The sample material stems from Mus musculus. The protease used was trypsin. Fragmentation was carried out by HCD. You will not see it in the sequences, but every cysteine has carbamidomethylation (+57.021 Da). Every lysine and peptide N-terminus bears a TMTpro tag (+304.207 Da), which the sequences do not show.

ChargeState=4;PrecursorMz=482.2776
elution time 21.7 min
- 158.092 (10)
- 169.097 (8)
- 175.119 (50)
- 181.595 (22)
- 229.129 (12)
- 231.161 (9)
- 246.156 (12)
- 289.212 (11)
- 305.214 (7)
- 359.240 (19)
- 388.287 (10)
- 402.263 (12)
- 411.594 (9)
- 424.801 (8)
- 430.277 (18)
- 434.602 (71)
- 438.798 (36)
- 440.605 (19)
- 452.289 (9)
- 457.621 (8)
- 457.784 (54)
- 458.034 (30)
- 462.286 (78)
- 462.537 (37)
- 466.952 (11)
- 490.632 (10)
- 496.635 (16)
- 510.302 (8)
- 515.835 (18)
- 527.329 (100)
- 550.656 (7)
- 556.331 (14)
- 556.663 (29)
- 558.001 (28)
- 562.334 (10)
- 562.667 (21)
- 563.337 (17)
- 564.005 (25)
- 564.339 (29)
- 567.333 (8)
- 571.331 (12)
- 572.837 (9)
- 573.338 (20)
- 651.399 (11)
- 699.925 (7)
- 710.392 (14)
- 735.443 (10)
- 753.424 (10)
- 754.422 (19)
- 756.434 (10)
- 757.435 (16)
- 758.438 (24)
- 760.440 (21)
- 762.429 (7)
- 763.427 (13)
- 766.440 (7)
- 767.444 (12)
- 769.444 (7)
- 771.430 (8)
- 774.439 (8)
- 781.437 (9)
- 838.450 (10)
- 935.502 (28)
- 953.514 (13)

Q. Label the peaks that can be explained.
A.
y1 +R: 175.119
y2 +A: 246.156
y3 +L: 359.240
y4 +A: 430.277
y5 +P: 527.329
b1(2+) +R: 231.161
b7(3+): 411.594
y1-NH3: 158.092
y2-NH3: 229.129
y5-NH3: 510.302
y8-H3PO4: 710.392
y9-H3PO4: 781.437
y10-H3PO4: 838.450
y11-H3PO4: 935.502
b2-NH3(2+): 438.798
b4-NH3(2+): 515.835
b8-H3PO4(2+): 651.399
b9-H3PO4(2+): 699.925
b10-H3PO4(2+): 735.443
p-H3PO4(4+): 457.784
whole tag: 305.214
p-H3PO4(4+) M+1: 458.034

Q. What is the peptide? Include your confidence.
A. RKPGAGGS(+79.97)PALAR
Conf.: confident

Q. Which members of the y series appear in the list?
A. y1, y2, y3, y4 and y5.